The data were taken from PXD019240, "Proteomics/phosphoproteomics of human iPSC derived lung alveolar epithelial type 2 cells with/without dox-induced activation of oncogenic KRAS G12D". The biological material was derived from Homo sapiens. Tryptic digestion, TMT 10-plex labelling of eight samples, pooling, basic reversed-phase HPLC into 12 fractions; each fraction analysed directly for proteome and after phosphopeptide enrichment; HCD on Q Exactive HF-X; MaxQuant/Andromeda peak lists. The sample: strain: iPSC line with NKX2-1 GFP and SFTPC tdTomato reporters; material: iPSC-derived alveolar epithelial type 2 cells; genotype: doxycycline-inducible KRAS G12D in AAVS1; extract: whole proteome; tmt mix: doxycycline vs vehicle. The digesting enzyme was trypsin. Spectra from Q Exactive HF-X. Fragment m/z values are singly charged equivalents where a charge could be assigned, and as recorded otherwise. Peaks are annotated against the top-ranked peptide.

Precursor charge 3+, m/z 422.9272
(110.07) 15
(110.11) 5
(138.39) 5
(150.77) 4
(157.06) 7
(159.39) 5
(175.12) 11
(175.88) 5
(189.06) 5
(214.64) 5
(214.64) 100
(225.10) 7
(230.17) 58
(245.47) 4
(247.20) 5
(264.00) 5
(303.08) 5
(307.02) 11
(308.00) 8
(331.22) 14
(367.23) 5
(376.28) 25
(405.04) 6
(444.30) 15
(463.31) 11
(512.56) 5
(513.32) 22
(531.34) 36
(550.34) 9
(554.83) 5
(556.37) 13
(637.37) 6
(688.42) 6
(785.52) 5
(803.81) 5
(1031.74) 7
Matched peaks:
230.17 → intact tag
331.22 → b1
376.28 → y1
444.30 → b2
463.31 → y2
513.32 → b3-H2O
531.34 → b3
550.34 → y3
637.37 → y4
Peptide matches: {"[TMT6plex]-TISVSSSK[TMT6plex]": "99%"}
Mods: a TMT 6/10/11-plex tag on the N-terminus and a TMT 6/10/11-plex tag on K8 | Theoretical neutral mass: 1265.7597 Da | Precursor mass error: +0.1 ppm | Matched intensity: 42% | Cleavages seen: 7 of 7 | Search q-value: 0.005 | Protein match: Formin-binding protein 4 (FNBP4, Q8N3X1) | Position in protein: 283-290 | Species: Homo sapiens